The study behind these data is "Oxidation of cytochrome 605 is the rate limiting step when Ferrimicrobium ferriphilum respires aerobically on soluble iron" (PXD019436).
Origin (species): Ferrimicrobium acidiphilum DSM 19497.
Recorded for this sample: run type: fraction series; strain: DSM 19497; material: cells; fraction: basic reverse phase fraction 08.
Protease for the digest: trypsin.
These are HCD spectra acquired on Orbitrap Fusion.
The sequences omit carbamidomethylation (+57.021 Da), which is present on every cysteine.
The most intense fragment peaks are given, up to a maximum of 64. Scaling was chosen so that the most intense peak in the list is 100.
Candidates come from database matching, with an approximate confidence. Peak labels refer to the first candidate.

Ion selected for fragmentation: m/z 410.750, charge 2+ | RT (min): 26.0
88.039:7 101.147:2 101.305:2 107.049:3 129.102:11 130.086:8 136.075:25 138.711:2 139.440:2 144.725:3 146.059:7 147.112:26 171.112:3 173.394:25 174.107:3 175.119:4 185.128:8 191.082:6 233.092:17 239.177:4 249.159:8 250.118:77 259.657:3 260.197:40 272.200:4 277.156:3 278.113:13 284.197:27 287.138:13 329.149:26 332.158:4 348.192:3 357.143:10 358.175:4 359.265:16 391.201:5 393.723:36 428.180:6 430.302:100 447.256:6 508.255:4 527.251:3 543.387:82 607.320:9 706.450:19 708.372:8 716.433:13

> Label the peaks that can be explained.
147.112 y1 +K; 260.197 y2 +I; 359.265 y3 +V; 430.302 y4 +A; 543.387 y5 +I; 272.200 y5^2; 706.450 y6 +Y; 278.113 b2 +NY; 391.201 b3 +I; 129.102 y1-18; 130.086 y1-17; 250.118 a2; 171.112 int. AV; 185.128 int. IA; 249.159 int. YI-28; 277.156 int. YI; 284.197 int. IAV; 348.192 int. YIA; 447.256 int. YIAV; 136.075 immonium Y

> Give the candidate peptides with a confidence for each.
NYIAVIK
Confidence in the match: very high, 99%
Could also be: -

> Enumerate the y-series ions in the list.
y1, y2, y3, y4, y5 and y6.

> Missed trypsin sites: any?
Missed sites: 0.

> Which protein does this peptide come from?
Cell division protein FtsZ (ftsZ, A0A0D8FTN2), residues 6 to 12.